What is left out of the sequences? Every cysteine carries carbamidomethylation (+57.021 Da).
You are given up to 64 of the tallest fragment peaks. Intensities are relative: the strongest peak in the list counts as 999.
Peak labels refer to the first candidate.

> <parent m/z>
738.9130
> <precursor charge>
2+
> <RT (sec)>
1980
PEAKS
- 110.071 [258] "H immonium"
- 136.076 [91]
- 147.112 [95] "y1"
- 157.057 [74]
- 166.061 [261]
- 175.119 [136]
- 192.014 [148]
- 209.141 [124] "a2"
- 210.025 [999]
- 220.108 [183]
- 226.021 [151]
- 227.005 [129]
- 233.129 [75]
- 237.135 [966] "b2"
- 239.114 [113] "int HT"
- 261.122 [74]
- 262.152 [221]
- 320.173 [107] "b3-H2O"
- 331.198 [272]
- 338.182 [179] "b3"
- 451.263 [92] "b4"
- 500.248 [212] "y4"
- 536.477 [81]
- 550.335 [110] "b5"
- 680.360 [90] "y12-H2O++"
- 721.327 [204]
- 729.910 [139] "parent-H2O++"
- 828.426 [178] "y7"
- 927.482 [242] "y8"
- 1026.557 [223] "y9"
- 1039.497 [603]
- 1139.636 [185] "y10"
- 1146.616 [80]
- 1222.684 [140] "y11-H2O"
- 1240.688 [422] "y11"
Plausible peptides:
1. VHTLVVSLQHSEK, 99%
Calculated monoisotopic mass: 1475.8096 Da
Matched intensity: 51%
Backbone bonds with an ion: 7 of 12
Precursor neutral mass: 1475.811 Da
Residues the ladder does not order: V1-H2, S7-Q9, H10-E12

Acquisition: The proteins underwent trypsin digestion. Peptides were fragmented with HCD and the spectra were recorded on Q Exactive.